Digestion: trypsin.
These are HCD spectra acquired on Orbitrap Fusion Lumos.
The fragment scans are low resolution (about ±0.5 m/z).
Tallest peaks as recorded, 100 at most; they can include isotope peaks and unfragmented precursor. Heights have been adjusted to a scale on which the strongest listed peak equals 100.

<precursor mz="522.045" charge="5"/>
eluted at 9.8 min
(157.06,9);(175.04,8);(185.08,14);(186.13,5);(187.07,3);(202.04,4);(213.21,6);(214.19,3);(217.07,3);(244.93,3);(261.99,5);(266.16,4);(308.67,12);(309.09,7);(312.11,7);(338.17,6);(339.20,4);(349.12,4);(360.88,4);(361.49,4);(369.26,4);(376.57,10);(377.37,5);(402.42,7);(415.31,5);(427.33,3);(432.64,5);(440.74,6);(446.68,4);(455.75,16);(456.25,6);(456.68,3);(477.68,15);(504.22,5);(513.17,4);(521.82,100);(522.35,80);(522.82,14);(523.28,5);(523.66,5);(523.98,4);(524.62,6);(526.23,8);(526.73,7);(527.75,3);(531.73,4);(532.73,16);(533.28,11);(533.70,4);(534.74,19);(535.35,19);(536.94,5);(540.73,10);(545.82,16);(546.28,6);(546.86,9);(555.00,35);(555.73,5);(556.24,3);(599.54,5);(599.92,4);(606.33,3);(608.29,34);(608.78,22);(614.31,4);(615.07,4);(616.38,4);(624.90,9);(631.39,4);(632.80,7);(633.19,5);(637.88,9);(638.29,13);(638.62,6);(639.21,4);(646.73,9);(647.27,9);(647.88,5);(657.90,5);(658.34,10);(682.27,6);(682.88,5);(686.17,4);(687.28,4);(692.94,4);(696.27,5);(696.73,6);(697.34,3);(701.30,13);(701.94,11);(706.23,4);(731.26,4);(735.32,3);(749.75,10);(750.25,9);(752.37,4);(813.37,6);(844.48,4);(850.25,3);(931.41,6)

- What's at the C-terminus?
  Arginine, R.

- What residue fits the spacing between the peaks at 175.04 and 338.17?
  The separation is 163.13, consistent with tyrosine (Y) at residue mass 163.06.

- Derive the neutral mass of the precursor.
  2605.189 Da, i.e. (m/z − 1.00728) × 5.

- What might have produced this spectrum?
  ERERDHSPTPSVFNSDEERYR
Match probability: 99%
Not ruled out: none

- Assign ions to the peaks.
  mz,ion
175.04,y1
338.17,y2
415.31,b3
455.75,b7(2+)
477.68,y7(2+)
534.74,y8(2+)
555.00,b9(2+)
608.29,y9(2+)
657.90,y10(2+)
701.30,y11(2+)
752.37,y5